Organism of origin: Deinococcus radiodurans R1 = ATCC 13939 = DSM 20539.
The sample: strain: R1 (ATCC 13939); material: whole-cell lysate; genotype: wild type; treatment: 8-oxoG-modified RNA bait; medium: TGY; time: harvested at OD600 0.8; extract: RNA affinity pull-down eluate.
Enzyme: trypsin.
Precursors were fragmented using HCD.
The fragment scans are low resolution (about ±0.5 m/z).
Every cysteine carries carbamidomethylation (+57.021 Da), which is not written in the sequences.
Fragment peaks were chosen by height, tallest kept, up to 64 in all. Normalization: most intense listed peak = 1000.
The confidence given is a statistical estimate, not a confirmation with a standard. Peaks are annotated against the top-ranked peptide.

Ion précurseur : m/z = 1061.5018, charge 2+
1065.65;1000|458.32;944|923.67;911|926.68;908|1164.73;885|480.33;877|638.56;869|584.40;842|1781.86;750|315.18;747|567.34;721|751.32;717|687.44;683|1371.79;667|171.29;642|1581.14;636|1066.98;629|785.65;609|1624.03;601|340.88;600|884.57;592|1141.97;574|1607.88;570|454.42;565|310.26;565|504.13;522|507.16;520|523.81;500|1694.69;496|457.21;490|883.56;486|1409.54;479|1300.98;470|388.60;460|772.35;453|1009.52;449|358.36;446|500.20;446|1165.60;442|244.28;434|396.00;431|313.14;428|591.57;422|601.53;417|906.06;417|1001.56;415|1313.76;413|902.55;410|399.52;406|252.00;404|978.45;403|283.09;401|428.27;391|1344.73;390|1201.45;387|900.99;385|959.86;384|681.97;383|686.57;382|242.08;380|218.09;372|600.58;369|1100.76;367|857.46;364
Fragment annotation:
| m/z | ion |
|---|---|
| 480.33 | y4 |
| 567.34 | y5 |
| 638.56 | y6 |
| 1065.65 | y10 |
| 1164.73 | y11 |
| 1624.03 | y15 |
| 1781.86 | y17 |
| 171.29 | b2 |
| 428.27 | b5 |
| 857.46 | b9 |
| 1371.79 | b14 |
| 1165.60 | y11 isotope |
Best match: VAGISANDETVGQEIASAM(+15.99)DK, 99%
Modified residues: oxidation on M19
Molecular formula: C86H144N24O36S
Precursor mass error: -0.3 ppm
Share of listed intensity explained: 24%
Backbone bonds with an ion: 11 of 20
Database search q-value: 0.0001
Species: Deinococcus radiodurans
Neutral mass: 2120.989 Da
Residues the ladder does not order: V1-A2, G3-I4, N7-E9, G12-E14, A18-K21